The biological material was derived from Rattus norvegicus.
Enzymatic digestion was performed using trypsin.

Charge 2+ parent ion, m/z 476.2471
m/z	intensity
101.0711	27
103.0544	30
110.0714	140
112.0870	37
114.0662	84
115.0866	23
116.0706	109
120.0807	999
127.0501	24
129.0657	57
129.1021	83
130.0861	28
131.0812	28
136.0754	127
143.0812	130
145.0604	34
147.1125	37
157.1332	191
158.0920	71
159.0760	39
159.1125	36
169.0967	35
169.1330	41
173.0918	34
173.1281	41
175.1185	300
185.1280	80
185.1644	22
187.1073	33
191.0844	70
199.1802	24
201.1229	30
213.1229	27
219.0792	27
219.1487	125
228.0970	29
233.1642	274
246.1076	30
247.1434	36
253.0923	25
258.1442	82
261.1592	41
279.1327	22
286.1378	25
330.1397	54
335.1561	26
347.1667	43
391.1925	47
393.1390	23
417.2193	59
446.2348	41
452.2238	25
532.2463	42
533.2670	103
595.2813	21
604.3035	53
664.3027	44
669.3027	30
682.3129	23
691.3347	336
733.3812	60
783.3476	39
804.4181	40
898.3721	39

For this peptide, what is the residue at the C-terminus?
R (arginine).

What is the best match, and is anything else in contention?
1. FLSASVGDR [almost certain]

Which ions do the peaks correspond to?
imm(F) 120.0807
y7 691.3347
y1 175.1185
a2 233.1642
y5 533.2670
internal ASV 258.1442
y1-NH3 158.0920
y3-NH3 330.1397
y6 604.3035
y3 347.1667
internal LS-CO 173.1281
y4 446.2348
b2 261.1592
y8 804.4181
internal SA 159.0760
imm(R-NH3) 112.0870
internal SV-CO 159.1125
internal SV-H2O 169.0967
internal SV 187.1073
internal SAS 246.1076
internal LS 201.1229
internal SAS-H2O 228.0970
internal SA-CO 131.0812

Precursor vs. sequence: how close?
The deviation from the calculated m/z of 476.2483 is -2.6 ppm.

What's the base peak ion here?
The peak at m/z 120.0807 is assigned to imm(F), which represents the immonium ion of phenylalanine.

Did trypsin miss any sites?
Count: 0.

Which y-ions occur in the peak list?
y1, y3, y4, y5, y6, y7 and y8.